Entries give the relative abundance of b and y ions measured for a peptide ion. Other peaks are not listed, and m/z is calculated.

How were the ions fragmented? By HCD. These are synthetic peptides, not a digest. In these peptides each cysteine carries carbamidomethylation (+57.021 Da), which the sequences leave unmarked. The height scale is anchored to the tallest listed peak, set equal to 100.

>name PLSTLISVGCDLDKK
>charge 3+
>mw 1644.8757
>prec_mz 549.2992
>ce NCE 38
         M/Z  rel_int [%]   Annotation
     147.113           19           y1
     211.144           42           b2
     252.163            1         y4^2
     275.208           70           y2
     298.176           33           b3
     389.692            6         y6^2
     390.235           26           y3
     399.224           39           b4
     418.203           12         y7^2
     467.737            7         y8^2
     503.319           28           y4
     511.253            6         y9^2
     512.308           57           b5
     567.795            4        y10^2
     618.346           24           y5
     624.337            2        y11^2
     625.392           13           b6
     674.861            1        y12^2
     712.424            6           b7
     718.377            2        y13^2
     778.376           17           y6
     835.398          100           y7
     934.466           24           y8
    1021.498           56           y9
    1134.582           14          y10
    1247.666            3          y11

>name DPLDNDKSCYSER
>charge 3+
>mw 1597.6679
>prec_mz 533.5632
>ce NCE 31
         M/Z  rel_int [%]   Annotation
     175.119           17           y1
     213.087           21           b2
     304.162            3           y2
     326.171            9           b3
     357.647            2         y5^2
     391.194           15           y3
     441.198            3           b4
     465.211           10         y7^2
     522.724           10         y8^2
     523.216            5         b9^2
     554.257           17           y4
     555.241            5           b5
     579.746           33         y9^2
     637.259          100        y10^2
     693.801           72        y11^2
     714.288           15           y5
     801.320           32           y6
     929.415            5           y7
    1044.442            2           y8
    1045.426            1           b9

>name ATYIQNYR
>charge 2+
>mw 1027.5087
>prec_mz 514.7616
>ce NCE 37
         M/Z  rel_int [%]   Annotation
     173.092           16           b2
     175.119           22           y1
     336.155            3           b3
     338.182           10           y2
     347.188            2         y5^2
     452.225           26           y3
     580.284          100           y4
     693.368           72           y5
     856.431           46           y6
     957.479            3           y7

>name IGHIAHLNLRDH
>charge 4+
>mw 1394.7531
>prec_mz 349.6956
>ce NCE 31
         M/Z  rel_int [%]   Annotation
     156.077          100           y1
     171.113            8           b2
     270.648            2         y4^2
     271.104           10           y2
     302.163            5         y7^3
     308.172           48           b3
     315.180            5         b6^2
     327.670           10         y5^2
     363.537           17         y9^3
     384.212           56         y6^2
     409.223           20        y10^3
     427.205           11           y3
     428.230           29        y11^3
     452.741           60         y7^2
     488.260           57         y8^2
     492.293            3           b5
     540.289           22           y4
     544.802           35         y9^2
     613.331            5        y10^2
     654.332           86           y5
     767.416           62           y6
     904.475            8           y7

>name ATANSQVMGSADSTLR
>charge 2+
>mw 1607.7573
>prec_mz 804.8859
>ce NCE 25
         M/Z  rel_int [%]   Annotation
     173.092            9           b2
     175.119            9           y1
     358.172            8           b4
     389.251            7           y3
     445.204            7           b5
     476.283           11           y4
     573.263           13           b6
     591.310           12           y5
     662.347           15           y6
     672.331           17           b7
     718.844            6        y14^2
     749.379           20           y7
     803.372            9           b8
     806.400           82           y8
     937.441          100           y9
    1036.509           54          y10
    1164.568           28          y11
    1251.600           26          y12

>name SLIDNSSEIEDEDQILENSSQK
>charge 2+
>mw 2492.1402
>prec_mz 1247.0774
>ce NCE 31
         M/Z  rel_int [%]   Annotation
     147.113            6           y1
     201.123           44           b2
     275.171            8           y2
     314.207            8           b3
     362.203           22           y3
     429.234           13           b4
     449.235           39           y4
     543.277            8           b5
     563.278           70           y5
     630.309           11           b6
     692.321           67           y6
     805.405          100           y7
     846.384           10           b8
     918.489           26           y8
     959.468            4           b9
    1046.548           18           y9
    1161.575           21          y10
    1203.538            3          b11
    1290.617           13          y11
    1405.644           29          y12
    1534.687           40          y13
    1647.771           24          y14
    1776.813            8          y15
    1863.845            9          y16
    1950.877            5          y17

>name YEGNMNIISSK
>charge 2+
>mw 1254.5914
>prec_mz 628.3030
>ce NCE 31
         M/Z  rel_int [%]   Annotation
     147.113           14           y1
     234.145           14           y2
     293.113           46           b2
     321.177           47           y3
     350.135            6           b3
     434.261           32           y4
     464.178            4           b4
     547.345           11           y5
     595.218            2           b5
     661.388           21           y6
     709.261            2           b6
     792.428           16           y7
     906.471            8           y8
     963.493          100           y9
    1092.535           24          y10

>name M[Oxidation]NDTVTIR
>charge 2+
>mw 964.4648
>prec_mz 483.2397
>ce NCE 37
         M/Z  rel_int [%]   Annotation
     175.119           59           y1
     262.086           17           b2
     288.203           20           y2
     377.113            8           b3
     389.251           96           y3
     478.160            2           b4
     488.319           63           y4
     589.367          100           y5
     704.394           54           y6
     818.437           26           y7

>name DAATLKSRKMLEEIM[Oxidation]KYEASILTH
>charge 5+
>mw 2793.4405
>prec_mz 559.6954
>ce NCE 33
         M/Z  rel_int [%]   Annotation
     156.077          100           y1
     185.608            2         y3^2
     187.071           28           b2
     242.150            6         y4^2
     257.124           35           y2
     258.108            3           b3
     359.156            3           b4
     370.208           35           y3
     483.293           10           y4
     486.285            2         b9^2
     531.285            2         y9^2
     551.805            2        b10^2
     570.325           10           y5
     578.636            1        b15^3
     600.335            2           b6
     604.803            5        y10^2
     621.334            2        b16^3
     641.362            9           y6
     661.345            2        y11^2
     672.869            2        b12^2
     703.367            1        y17^3
     718.703            3        b18^3
     737.390            8        b13^2
     770.404            5           y7
     771.392            6        b20^3
     775.076            1        y19^3
     793.932            4        b14^2
     867.450            5        b15^2
     933.468            3           y8

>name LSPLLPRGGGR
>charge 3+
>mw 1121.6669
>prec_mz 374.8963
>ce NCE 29
         M/Z  rel_int [%]   Annotation
     175.119            4           y1
     201.123            9           b2
     232.140            2           y2
     298.176            2           b3
     300.172           17         y6^2
     346.183            4           y4
     356.714           37         y7^2
     413.256           61         y8^2
     461.783          100         y9^2
     505.299           25        y10^2
     599.337            4           y6

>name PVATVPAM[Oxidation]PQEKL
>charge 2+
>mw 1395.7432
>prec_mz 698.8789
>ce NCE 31
         M/Z  rel_int [%]   Annotation
     197.128           45           b2
     260.197            5           y2
     268.166           46           b3
     369.213           38           b4
     389.239            2           y3
     465.242            8         y8^2
     468.282           16           b5
     514.776            1         y9^2
     614.351           32           y5
     761.386            4           y6
     783.407            2           b8
     832.423            3           y7
     929.476          100           y8
    1028.544           10           y9
    1129.592           11          y10
    1200.629           23          y11
    1299.698            3          y12

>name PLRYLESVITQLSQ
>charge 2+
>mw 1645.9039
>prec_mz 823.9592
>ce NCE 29
         M/Z  rel_int [%]   Annotation
     147.076           59           y1
     211.144            2           b2
     234.108           89           y2
     347.193           31           y3
     367.245            9           b3
     430.237           18         b7^2
     475.251           13           y4
     479.771           33         b8^2
     530.309            4           b4
     536.313           36         b9^2
     576.299           24           y5
     586.837           32        b10^2
     643.393           14           b5
     650.867           46        b11^2
     689.383            7           y6
     707.409           28        b12^2
     750.925           13        b13^2
     772.435           26           b6
     859.467           16           b7
     958.536           72           b8
    1071.620          100           b9
    1172.667           38          b10
    1300.726           61          b11
    1413.810           50          b12
    1436.774            2          y12
    1500.842           16          b13